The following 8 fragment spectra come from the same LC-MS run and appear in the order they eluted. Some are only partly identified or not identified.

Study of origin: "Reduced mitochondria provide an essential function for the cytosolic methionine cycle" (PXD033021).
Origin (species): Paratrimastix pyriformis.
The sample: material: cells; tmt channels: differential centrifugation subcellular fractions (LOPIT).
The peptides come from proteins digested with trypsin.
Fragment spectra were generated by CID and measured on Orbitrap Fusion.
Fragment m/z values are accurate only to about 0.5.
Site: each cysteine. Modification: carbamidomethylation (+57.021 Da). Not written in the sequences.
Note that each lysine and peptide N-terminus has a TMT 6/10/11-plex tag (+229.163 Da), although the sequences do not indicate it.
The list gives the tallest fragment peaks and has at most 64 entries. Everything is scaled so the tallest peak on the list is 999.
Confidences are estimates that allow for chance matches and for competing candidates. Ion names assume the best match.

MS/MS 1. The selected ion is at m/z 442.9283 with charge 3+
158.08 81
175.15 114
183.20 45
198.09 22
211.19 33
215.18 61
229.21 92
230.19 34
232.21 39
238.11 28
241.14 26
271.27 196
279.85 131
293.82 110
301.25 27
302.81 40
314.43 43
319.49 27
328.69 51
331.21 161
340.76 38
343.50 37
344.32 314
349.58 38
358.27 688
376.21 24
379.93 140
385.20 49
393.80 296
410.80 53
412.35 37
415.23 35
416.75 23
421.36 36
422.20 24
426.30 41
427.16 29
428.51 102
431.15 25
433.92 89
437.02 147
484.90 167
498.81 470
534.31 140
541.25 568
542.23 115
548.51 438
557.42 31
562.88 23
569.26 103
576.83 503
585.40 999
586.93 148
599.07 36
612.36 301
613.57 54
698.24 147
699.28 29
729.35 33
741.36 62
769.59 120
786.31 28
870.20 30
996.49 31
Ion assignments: 175.15 = y1 | 232.21 = y2 | 331.21 = y3 | 541.25 = y5 | 271.27 = y5(2+) | 612.36 = y6 | 741.36 = y7 | 301.25 = b1 | 229.21 = b2(2+) | 293.82 = b3(2+) | 358.27 = b4(2+) | 786.31 = b5 | 393.80 = b5(2+) | 996.49 = b7 | 498.81 = b7(2+) | 548.51 = b8(2+) | 576.83 = b9(2+) | 158.08 = y1-17 | 215.18 = y2-17 | 426.30 = y4-18 | 569.26 = b3-17 | 698.24 = b4-17 | 437.02 = parent-18(3+) | 542.23 = y5 iso1 | 699.28 = b4-17 iso1
Top candidate: AREEAPLVGR (confident)
Order not fixed by the main ion series: P6-L7

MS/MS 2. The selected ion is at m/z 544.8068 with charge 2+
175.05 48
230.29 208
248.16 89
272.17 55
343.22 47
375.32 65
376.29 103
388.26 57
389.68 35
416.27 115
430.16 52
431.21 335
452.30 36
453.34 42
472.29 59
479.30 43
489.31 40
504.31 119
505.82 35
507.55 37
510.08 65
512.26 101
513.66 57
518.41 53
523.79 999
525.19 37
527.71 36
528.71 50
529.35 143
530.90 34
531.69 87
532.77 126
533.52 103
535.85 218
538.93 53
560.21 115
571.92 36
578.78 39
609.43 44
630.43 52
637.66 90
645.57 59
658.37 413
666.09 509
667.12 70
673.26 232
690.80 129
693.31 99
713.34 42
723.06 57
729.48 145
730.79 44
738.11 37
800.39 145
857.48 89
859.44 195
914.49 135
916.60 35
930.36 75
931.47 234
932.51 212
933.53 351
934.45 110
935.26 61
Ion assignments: 175.05 = y1 | 431.21 = y5 | 560.21 = y6 | 673.26 = y7 | 416.27 = b1 | 529.35 = b2 | 658.37 = b3 | 729.48 = b4 | 800.39 = b5 | 857.48 = b6 | 914.49 = b7 | 343.22 = y4-17 | 512.26 = b2-17 | 388.26 = a1 | 630.43 = a3 | 535.85 = parent-18(2+)
Top candidate: WLEAAGGR (confident)
Order not fixed by the main ion series: none

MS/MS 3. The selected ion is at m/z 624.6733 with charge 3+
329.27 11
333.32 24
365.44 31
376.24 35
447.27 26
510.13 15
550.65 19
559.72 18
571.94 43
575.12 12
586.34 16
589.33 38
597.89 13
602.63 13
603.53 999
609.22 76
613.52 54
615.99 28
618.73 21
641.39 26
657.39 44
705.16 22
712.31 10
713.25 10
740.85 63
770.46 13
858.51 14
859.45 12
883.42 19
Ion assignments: 365.44 = y6(2+) | 618.73 = parent-18(3+)
Top candidate: NLEIALMEPGRPM[Oxidation]R (likely) or NLEIALM[Oxidation]EPGRPMR (unlikely)

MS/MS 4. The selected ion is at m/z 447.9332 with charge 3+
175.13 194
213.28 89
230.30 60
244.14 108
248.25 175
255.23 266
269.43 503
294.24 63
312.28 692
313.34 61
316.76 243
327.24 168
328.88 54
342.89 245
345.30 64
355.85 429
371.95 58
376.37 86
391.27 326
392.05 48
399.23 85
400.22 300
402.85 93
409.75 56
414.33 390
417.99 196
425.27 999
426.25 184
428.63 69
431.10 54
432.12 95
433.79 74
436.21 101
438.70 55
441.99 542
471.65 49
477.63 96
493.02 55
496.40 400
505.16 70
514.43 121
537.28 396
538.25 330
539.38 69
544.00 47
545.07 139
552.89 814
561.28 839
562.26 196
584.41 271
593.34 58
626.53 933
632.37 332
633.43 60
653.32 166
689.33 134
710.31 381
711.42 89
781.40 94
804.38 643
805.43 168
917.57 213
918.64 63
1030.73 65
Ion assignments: 175.13 = y1 | 312.28 = y2 | 425.27 = y3 | 213.28 = y3(2+) | 653.32 = y5 | 327.24 = y5(2+) | 710.31 = y6 | 355.85 = y6(2+) | 781.40 = y7 | 391.27 = y7(2+) | 414.33 = b2 | 561.28 = b3 | 632.37 = b4 | 316.76 = b4(2+) | 689.33 = b5 | 345.30 = b5(2+) | 804.38 = b6 | 402.85 = b6(2+) | 917.57 = b7 | 1030.73 = b8 | 584.41 = b9(2+) | 294.24 = y2-18 | 441.99 = parent-18(3+) | 426.25 = y3 iso1 | 562.26 = b3 iso1 | 633.43 = b4 iso1 | 711.42 = y6 iso1 | 805.43 = b6 iso1 | 918.64 = b7 iso1
Top candidate: ALFAGDLIHR (confident)
Order not fixed by the main ion series: A1-L2

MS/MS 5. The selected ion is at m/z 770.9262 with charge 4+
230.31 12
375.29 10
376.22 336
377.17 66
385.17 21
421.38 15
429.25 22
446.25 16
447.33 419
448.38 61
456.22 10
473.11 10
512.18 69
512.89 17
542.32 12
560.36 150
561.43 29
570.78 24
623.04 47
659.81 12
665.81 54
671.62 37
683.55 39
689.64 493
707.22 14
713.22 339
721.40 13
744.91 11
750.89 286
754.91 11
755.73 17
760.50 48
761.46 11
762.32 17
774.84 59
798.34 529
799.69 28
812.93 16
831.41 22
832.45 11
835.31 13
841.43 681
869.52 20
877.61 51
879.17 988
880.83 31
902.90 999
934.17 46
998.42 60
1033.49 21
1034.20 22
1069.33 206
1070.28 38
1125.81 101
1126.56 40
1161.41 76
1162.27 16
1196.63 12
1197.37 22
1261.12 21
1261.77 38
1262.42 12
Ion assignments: 376.22 = y1 | 447.33 = y2 | 560.36 = y3 | 689.64 = y4 | 760.50 = y5 | 831.41 = y6 | 877.61 = b11(2+) | 934.17 = b12(2+) | 1033.49 = b14(2+) | 1069.33 = b15(2+) | 1125.81 = b16(2+) | 1161.41 = b17(2+) | 1261.12 = b19(2+) | 429.25 = y2-18 | 377.17 = y1 iso1 | 448.38 = y2 iso1 | 561.43 = y3 iso1 | 761.46 = y5 iso1 | 832.45 = y6 iso1
Top candidate: GSYEKPPYEDELQAALAAEIAK (confident)
Order not fixed by the main ion series: G1-E11, Q13-A14

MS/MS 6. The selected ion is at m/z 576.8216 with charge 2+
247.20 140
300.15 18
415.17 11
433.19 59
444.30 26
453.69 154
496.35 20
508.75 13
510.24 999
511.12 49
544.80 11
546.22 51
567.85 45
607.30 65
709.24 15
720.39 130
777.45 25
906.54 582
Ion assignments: 247.20 = y2 | 433.19 = y4 | 546.22 = y5 | 444.30 = b2 | 607.30 = b3 | 720.39 = b4 | 777.45 = b5 | 906.54 = b6 | 415.17 = y4-18 | 567.85 = parent-18(2+)
Top candidate: TLYLGELD (confident)
Order not fixed by the main ion series: T1-L2, L7-D8

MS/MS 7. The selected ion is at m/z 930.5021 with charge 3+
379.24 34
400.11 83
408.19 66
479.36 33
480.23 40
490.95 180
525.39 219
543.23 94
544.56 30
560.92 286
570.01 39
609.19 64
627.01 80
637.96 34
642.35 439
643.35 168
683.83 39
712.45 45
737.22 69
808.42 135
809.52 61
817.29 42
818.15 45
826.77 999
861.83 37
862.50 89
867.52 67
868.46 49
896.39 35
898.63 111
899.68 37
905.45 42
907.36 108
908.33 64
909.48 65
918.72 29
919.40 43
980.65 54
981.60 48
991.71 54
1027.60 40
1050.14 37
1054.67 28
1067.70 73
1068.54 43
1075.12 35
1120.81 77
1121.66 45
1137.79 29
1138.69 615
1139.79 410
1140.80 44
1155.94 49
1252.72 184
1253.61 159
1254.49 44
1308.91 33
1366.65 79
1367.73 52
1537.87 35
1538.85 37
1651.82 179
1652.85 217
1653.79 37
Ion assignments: 379.24 = y3 | 480.23 = y4 | 609.19 = y5 | 737.22 = y6 | 808.42 = y7 | 907.36 = y8 | 1054.67 = y9 | 1252.72 = y11 | 627.01 = y11(2+) | 1366.65 = y12 | 683.83 = y12(2+) | 1651.82 = y15 | 826.77 = y15(2+) | 861.83 = y16(2+) | 905.45 = y17(2+) | 543.23 = b3 | 642.35 = b4 | 867.52 = b6 | 980.65 = b7 | 490.95 = b7(2+) | 1067.70 = b8 | 1138.69 = b9 | 712.45 = b12(2+) | 1537.87 = b13 | 991.71 = b17(2+) | 525.39 = b3-18 | 643.35 = b4 iso1 | 809.52 = y7 iso1 | 908.33 = y8 iso1 | 1068.54 = b8 iso1 | 1139.79 = b9 iso1 | 1253.61 = y11 iso1 | 1367.73 = y12 iso1 | 1538.85 = b13 iso1 | 1652.85 = y15 iso1
Top candidate: TVIVPQLSAPGMNPTFVAQETGFR (confident)
Order not fixed by the main ion series: T1-I3, P5-Q6, P10-M12, P14-T15, G22-R24

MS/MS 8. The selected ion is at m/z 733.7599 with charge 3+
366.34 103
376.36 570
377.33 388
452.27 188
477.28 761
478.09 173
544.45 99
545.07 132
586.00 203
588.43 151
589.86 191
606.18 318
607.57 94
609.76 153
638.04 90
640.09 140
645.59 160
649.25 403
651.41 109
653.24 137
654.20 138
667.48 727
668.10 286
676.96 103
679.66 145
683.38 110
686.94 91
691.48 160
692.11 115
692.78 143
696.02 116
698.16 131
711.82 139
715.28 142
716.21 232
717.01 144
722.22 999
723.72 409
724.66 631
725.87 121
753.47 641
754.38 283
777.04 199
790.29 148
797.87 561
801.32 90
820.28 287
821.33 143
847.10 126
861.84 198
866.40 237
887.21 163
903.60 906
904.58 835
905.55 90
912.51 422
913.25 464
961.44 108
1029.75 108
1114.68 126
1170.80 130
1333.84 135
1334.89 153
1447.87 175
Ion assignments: 376.36 = y1 | 477.28 = y2 | 606.18 = y3 | 753.47 = y4 | 866.40 = y5 | 1029.75 = y6 | 649.25 = y9(2+) | 903.60 = b5 | 1170.80 = b8 | 586.00 = b8(2+) | 1333.84 = b9 | 667.48 = b9(2+) | 723.72 = b10(2+) | 797.87 = b11(2+) | 588.43 = y3-18 | 790.29 = b4 or y11-17(2+) | 912.51 = b13(2+) or y13(2+) | 478.09 = y2 iso1 | 754.38 = y4 iso1
Top candidate: FLNWIPLGYIFETK (confident)
Order not fixed by the main ion series: F1-I5, P6-G8